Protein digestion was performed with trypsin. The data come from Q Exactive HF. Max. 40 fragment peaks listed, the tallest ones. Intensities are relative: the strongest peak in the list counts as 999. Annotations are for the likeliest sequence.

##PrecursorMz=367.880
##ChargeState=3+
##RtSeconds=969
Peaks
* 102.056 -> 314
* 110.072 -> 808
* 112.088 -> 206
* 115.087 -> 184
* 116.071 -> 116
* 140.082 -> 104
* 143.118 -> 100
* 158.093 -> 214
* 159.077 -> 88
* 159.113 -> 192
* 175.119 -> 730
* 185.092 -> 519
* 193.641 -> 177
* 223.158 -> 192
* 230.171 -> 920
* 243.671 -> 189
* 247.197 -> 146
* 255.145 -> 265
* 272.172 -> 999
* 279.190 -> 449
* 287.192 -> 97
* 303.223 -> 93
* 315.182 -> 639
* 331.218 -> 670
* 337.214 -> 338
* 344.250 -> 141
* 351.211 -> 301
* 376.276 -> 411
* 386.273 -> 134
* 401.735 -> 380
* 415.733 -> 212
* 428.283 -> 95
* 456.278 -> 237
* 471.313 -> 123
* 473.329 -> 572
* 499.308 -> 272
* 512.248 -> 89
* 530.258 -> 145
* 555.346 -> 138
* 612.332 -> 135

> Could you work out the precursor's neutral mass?
Mass (neutral) 1100.618 Da, computed as (m/z − 1.00728) × 3.

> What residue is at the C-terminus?
R, that is, arginine.

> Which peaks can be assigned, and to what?
y_1 175.119
y_2 272.172
y_4 530.258
b_1 386.273
b_1^2 193.641
b_4^2 351.211
b_5^2 415.733
y_1-17 158.093
y_2-17 255.145
y_4-18 512.248
b_2-17 456.278
b_3-17 555.346
imm E 102.056
imm R-17 112.088
tag ion 230.171

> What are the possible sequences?
[+229.1629]-RSVEEPR 99%

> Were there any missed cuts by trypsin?
Missed sites: 1, after R1.

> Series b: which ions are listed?
b1, b4 and b5.